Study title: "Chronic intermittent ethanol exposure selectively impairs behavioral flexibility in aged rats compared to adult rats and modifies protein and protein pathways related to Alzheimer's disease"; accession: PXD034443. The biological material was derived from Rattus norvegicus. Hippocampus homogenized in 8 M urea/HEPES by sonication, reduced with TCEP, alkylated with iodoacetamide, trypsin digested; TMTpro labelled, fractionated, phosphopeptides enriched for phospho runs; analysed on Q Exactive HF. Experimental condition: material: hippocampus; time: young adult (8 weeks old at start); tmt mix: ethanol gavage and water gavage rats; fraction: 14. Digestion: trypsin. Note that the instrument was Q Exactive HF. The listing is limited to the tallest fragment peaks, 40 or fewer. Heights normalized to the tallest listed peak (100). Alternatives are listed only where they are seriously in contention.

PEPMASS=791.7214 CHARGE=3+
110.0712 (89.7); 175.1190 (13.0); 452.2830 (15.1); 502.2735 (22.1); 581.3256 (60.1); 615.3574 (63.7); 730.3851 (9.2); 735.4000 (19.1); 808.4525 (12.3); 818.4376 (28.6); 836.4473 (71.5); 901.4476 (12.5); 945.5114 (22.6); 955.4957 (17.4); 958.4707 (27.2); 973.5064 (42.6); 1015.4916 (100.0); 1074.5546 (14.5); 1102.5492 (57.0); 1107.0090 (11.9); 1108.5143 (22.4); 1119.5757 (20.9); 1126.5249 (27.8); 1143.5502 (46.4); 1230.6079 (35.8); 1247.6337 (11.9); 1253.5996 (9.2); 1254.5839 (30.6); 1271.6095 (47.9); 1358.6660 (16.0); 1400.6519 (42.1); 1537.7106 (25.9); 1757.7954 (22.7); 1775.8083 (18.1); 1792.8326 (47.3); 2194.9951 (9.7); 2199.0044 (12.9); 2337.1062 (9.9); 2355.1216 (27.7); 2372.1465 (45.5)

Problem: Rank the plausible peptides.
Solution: [TMTpro]-FEPGTHEQQGGGNDIGGVNR, confident

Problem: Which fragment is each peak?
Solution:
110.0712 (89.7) [Imm-H]; 175.1190 (13.0) [y1]; 452.2830 (15.1) [b1]; 502.2735 (22.1) [y5]; 581.3256 (60.1) [b2]; 615.3574 (63.7) [y6]; 730.3851 (9.2) [y7]; 735.4000 (19.1) [b4]; 808.4525 (12.3) [a5]; 818.4376 (28.6) [b5-H2O]; 836.4473 (71.5) [b5]; 901.4476 (12.5) [y9]; 945.5114 (22.6) [a6]; 955.4957 (17.4) [b6-H2O]; 958.4707 (27.2) [y10]; 973.5064 (42.6) [b6]; 1015.4916 (100.0) [y11]; 1074.5546 (14.5) [a7]; 1102.5492 (57.0) [b7]; 1107.0090 (11.9) [?]; 1108.5143 (22.4) [?]; 1119.5757 (20.9) [?]; 1126.5249 (27.8) [y12-NH3]; 1143.5502 (46.4) [y12]; 1230.6079 (35.8) [b8]; 1247.6337 (11.9) [?]; 1253.5996 (9.2) [y13-H2O]; 1254.5839 (30.6) [y13-NH3]; 1271.6095 (47.9) [y13]; 1358.6660 (16.0) [b9]; 1400.6519 (42.1) [y14]; 1537.7106 (25.9) [y15]; 1757.7954 (22.7) [?]; 1775.8083 (18.1) [y18-NH3]; 1792.8326 (47.3) [y18]; 2194.9951 (9.7) [?]; 2199.0044 (12.9) [?]; 2337.1062 (9.9) [?]; 2355.1216 (27.7) [?]; 2372.1465 (45.5) [?]

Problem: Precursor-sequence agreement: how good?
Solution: The m/z should be 791.7216 in theory, so the error is -0.3 ppm.

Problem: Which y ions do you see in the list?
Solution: y1, y5, y6, y7, y9, y10, y11, y12, y13, y14, y15 and y18.